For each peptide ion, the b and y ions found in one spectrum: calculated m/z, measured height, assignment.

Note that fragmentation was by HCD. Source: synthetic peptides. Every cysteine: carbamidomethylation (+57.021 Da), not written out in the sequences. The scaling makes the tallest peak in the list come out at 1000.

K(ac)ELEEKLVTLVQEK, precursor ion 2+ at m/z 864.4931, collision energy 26
147.1128[170] "y1"
276.1554[370] "y2"
300.1554[740] "b2"
404.2140[600] "y3"
413.2395[500] "b3"
503.2824[430] "y4"
542.2820[410] "b4"
556.8135[90] "b9 2+"
613.3555[190] "b10 2+"
616.3665[240] "y5"
658.3770[40] "y11 2+"
662.8898[130] "b11 2+"
671.3246[340] "b5"
714.9191[1000] "y12 2+"
717.4141[760] "y6"
726.9191[120] "b12 2+"
779.4404[270] "y13 2+"
791.4404[160] "b13 2+"
799.4196[210] "b6"
816.4825[590] "y7"
912.5037[430] "b7"
929.5666[690] "y8"
1011.5721[610] "b8"
1057.6616[500] "y9"
1112.6198[210] "b9"
1186.7042[580] "y10"
1225.7039[330] "b10"
1315.7467[410] "y11"
1324.7722[550] "b11"
1428.8308[450] "y12"
1452.8308[170] "b12"
1581.8734[100] "b13"

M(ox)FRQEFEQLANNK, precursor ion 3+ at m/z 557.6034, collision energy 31
147.1128[170] "y1"
261.1557[220] "y2"
280.1635[40] "y5 2+"
290.1390[50] "b4 2+"
295.1111[20] "b2"
354.6603[340] "b5 2+"
375.1987[340] "y3"
428.1945[140] "b6 2+"
446.2358[1000] "y4"
451.2122[70] "b3"
492.7158[240] "b7 2+"
556.7451[130] "b8 2+"
559.3198[820] "y5"
579.2708[130] "b4"
687.3784[390] "y6"
688.8495[80] "y11 2+"
708.3134[820] "b5"
762.3837[60] "y12 2+"
816.4210[250] "y7"
855.3818[380] "b6"
963.4894[50] "y8"
984.4244[290] "b7"
1112.4829[130] "b8"

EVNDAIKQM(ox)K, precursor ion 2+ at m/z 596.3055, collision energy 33
147.1128[290] "y1"
229.1183[430] "b2"
294.1482[330] "y2"
343.1612[90] "b3"
367.7151[150] "y6 2+"
422.2068[400] "y3"
425.2286[200] "y7 2+"
458.1881[140] "b4"
482.2500[770] "y8 2+"
529.2253[200] "b5"
531.7842[230] "y9 2+"
550.3018[1000] "y4"
663.3858[550] "y5"
734.4229[580] "y6"
849.4499[370] "y7"
898.4629[130] "b8"
963.4928[1000] "y8"

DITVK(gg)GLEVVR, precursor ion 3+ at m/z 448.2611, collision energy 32
175.1190[180] "y1"
229.1183[240] "b2"
274.1874[140] "y2"
330.1660[60] "b3"
373.2558[210] "y3"
457.7745[450] "y7 2+"
502.2984[440] "y4"
507.3087[130] "y8 2+"
557.8326[80] "y9 2+"
614.3746[30] "y10 2+"
615.3824[170] "y5"
672.4039[1000] "y6"
914.5418[540] "y7"